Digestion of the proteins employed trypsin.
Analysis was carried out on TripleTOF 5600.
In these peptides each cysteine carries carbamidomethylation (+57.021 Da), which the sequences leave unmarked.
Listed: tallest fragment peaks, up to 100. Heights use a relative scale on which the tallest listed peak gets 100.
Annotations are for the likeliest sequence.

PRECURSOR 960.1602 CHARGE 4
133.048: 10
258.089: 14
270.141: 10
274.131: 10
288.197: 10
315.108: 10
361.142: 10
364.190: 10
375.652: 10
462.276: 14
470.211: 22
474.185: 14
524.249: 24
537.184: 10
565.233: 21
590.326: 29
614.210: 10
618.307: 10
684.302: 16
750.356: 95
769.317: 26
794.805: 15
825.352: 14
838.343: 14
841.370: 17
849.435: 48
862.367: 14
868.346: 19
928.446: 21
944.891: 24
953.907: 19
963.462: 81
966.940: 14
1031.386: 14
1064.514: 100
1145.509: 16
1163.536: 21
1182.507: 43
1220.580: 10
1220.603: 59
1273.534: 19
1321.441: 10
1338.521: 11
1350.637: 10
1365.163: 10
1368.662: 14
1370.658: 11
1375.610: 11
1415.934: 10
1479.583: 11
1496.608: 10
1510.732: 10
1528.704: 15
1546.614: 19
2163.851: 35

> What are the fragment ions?
288.20 -> y2 +LR, 462.28 -> y4 +SS, 590.33 -> y5 +Q, 750.36 -> y6 +C, 849.44 -> y7 +V, 963.46 -> y8 +N, 1064.51 -> y9 +T, 1220.60 -> y11 +GV, 315.11 -> b3 +GPC, 361.14 -> b7++, 868.35 -> b8 +F, 1031.39 -> b9 +Y, 1273.53 -> b11 +LE, 1546.61 -> b14 +DSA, 953.91 -> b17++ +SCL, 2163.85 -> b19 +PC, 524.25 -> y9-NH3++, 1350.64 -> y12-NH3, 944.89 -> b17-H2O++, 258.09 -> int(PC)

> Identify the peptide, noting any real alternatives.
{"GPCPDGHFYLEDSASCLPCFCFGVTNVCQSSLR": "secure, 99%"}

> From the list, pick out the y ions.
y2, y4, y5, y6, y7, y8, y9 and y11.

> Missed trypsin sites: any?
It has none.